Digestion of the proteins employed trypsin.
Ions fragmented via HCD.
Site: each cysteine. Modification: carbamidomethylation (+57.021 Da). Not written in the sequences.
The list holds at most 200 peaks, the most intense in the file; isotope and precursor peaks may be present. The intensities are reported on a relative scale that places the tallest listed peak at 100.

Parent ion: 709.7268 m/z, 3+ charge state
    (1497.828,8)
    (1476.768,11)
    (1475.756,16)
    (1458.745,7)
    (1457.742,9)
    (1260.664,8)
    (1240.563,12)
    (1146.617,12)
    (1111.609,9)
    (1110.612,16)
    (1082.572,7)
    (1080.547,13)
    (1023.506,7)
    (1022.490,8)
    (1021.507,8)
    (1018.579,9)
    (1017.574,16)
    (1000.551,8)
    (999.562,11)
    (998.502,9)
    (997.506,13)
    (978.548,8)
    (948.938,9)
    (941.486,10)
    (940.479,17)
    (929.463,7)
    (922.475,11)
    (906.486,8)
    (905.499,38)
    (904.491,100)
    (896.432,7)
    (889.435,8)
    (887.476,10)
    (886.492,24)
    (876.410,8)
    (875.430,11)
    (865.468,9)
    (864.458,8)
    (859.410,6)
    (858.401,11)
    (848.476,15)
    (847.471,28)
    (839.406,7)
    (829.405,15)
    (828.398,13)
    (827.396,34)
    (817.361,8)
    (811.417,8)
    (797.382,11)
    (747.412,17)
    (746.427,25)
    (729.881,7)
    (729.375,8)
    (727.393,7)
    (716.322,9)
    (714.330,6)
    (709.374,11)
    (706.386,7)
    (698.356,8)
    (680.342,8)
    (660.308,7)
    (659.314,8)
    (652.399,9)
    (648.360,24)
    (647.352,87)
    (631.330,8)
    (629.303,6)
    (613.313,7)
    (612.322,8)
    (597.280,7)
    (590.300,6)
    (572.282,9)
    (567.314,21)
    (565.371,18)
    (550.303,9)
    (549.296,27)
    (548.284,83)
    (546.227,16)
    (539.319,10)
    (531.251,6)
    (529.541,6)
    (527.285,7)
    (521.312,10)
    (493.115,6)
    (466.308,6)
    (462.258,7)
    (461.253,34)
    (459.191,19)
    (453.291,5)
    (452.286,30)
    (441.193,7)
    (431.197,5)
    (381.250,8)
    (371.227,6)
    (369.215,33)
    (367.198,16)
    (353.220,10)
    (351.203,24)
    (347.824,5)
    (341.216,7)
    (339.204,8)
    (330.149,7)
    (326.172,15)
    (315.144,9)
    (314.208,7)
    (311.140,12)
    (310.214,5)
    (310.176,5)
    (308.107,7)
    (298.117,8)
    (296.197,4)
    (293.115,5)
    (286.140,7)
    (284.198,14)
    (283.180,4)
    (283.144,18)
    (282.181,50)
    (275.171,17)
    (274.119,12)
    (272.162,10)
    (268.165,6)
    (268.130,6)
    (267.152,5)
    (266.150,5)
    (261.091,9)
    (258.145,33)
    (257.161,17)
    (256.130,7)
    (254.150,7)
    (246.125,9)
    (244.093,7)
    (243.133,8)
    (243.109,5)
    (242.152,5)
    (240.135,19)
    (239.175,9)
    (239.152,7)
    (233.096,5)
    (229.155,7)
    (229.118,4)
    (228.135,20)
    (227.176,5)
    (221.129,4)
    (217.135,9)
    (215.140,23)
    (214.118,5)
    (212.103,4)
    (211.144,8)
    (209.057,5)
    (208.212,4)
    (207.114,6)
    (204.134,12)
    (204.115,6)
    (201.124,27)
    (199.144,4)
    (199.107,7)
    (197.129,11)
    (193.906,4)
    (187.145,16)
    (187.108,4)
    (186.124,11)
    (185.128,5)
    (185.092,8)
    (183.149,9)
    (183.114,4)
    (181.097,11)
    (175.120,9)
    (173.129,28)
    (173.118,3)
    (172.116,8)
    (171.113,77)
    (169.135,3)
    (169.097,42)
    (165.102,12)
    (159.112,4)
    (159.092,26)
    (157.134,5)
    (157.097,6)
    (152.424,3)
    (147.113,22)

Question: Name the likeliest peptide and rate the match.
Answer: VALPALSPTMELGTVVSWQK [99%]

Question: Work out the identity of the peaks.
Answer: 147.113: y1, 157.097: int SP-CO, 157.134: int AL-CO, 159.092: W immonium, 159.112: int VS-CO, 169.097: int PA, 171.113: b2, 172.116: b2 iso1, 173.129: int LS-CO, 181.097: int PT-H2O, 183.114: int LS-H2O, 183.149: int LP-CO, 185.092: int SP, 185.128: int AL, 187.108: int VS, 199.107: int PT, 199.144: int VV, 201.124: int LS, 211.144: int LP, 215.140: int EL-CO, 233.096: int TM, 243.133: int EL, 246.125: int SW-CO, 254.150: int ALS-H2O, 257.161: y2-H2O, 258.145: y2-NH3, 261.091: int ME, 268.130: int SPT-H2O, 272.162: int ALS, 274.119: int SW, 275.171: y2, 282.181: int ALP, 284.198: b3, 286.140: int SPT, 315.144: int WQ, 330.149: int PTM, 353.220: int ALPA, 369.215: int PALS, 371.227: int LGTV, 381.250: b4, 431.197: int MELG, 452.286: b5, 453.291: b5 iso1, 459.191: int PTME, 461.253: y3, 462.258: y3 iso1, 531.251: y4-NH3, 548.284: y4, 565.371: b6, 567.314: int PALSPT, 647.352: y5, 648.360: y5 iso1, 652.399: b7, 729.375: y13-H2O^2, 729.881: y13-H2O^2 iso1, 746.427: y6, 847.471: y7, 848.476: y7 iso1, 904.491: y8, 905.499: y8 iso1, 999.562: y9-H2O, 1000.551: y9-NH3, 1017.574: y9, 1018.579: y9 iso1, 1146.617: y10, 1457.742: y13-H2O, 1458.745: y13-H2O iso1, 1475.756: y13, 1476.768: y13 iso1

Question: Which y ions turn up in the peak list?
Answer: y1, y2, y3, y4, y5, y6, y7, y8, y9, y10 and y13.